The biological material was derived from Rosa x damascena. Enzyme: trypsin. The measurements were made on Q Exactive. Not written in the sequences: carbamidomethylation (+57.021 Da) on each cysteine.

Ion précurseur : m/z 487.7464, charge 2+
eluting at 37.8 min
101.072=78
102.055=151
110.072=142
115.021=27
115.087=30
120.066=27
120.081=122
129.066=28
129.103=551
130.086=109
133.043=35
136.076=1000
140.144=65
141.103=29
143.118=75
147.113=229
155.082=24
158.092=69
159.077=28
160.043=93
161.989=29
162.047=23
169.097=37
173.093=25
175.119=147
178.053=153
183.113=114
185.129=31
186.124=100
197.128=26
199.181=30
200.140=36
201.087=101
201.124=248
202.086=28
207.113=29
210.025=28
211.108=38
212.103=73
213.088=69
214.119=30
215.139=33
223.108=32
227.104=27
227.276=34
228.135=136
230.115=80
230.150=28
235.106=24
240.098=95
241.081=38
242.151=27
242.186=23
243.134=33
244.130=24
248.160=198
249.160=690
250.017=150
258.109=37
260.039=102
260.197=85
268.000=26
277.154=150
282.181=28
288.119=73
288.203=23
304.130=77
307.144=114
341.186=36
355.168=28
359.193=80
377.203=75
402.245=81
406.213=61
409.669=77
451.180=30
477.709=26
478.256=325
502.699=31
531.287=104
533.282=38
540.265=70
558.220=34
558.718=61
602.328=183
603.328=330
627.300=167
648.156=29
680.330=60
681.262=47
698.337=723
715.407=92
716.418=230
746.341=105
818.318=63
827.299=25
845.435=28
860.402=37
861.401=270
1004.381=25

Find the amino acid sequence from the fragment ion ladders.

The 2+ precursor at m/z 487.7464 corresponds to a neutral mass of 973.478 Da.

y series, reading in from the C-terminus, initial value water plus a proton (19.018):
y1 147.113: +128.095 = K
y2 248.160: +101.047 = T
y3 377.203: +129.043 = E
y4 540.265: +163.062 = Y
y5 627.300: +87.035 = S
y6 698.337: +71.037 = A
y7 861.401: +163.064 = Y
Gap from the last y ion to MH+: 113.08 = L/I

This spectrum was matched to LYASYETK, which has a computed mass of 973.476 Da. These steps cannot tell L from I.

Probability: 0.99
Identified fragments: 102.055 -> imm. E | 129.103 -> y1-H2O | 130.086 -> y1-NH3 | 136.076 -> imm. Y | 147.113 -> y1 | 230.150 -> y2-H2O | 248.160 -> y2 | 249.160 -> a2 | 277.154 -> b2 | 359.193 -> y3-H2O | 377.203 -> y3 | 451.180 -> int ASYE | 540.265 -> y4 | 627.300 -> y5 | 680.330 -> y6-H2O | 698.337 -> y6 | 861.401 -> y7
Probable second peptide in the scan: QEIAEINR/2 at m/z 486.76, with 175.119 -> y1 | 258.109 -> b2 | 402.245 -> y3 | 531.287 -> y4 | 602.328 -> y5 | 715.407 -> y6